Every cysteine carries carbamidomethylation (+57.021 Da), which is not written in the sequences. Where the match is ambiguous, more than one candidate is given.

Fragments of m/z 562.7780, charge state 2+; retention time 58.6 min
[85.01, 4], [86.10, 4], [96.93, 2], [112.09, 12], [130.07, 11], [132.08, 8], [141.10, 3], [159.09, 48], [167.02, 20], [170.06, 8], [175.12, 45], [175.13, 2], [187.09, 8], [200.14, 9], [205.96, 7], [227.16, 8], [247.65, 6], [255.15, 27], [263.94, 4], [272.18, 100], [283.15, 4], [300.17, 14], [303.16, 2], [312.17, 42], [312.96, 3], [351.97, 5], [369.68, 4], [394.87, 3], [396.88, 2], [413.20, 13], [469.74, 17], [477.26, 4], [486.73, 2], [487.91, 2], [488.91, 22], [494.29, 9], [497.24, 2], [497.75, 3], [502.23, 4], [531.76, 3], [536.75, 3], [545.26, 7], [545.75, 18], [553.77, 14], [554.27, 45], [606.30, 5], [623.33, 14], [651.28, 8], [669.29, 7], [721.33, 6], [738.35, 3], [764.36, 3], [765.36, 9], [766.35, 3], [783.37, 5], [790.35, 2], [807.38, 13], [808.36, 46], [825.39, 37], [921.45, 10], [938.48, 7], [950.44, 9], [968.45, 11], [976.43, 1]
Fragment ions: {"y1 +R": 175.12, "y3 +YR": 494.29, "y4 +E": 623.33, "y4(2+)": 312.17, "y5 +D": 738.35, "y5(2+)": 369.68, "y6 +S": 825.39, "y6(2+)": 413.20, "y7 +I": 938.48, "y7(2+)": 469.74, "b2 +WI": 300.17, "b4 +SD": 502.23, "b7 +EYR": 950.44, "y3-17": 477.26, "y4-17": 606.30, "y4-18(2+)": 303.16, "y5-17": 721.33, "y6-18": 807.38, "y6-17": 808.36, "y7-17": 921.45, "a2": 272.18, "parent-18(2+)": 553.77, "parent-17(2+)": 554.27, "L/I immonium": 86.10, "R-17 immonium": 112.09, "W immonium": 159.09}
Plausible peptides:
  WISDEYRR (prob. 99%)
Calculated mass: 1123.5411 Da | Intensity explained: 68% | Backbone bonds with an ion: 6 of 7 | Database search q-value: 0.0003 | Neutral mass: 1123.541 Da

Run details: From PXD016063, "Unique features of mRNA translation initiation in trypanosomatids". Organisms in this study: Leishmania tarentolae and Trypanosoma cruzi strain CL Brener. Digestion was done with trypsin. Spectrometer: Q Exactive.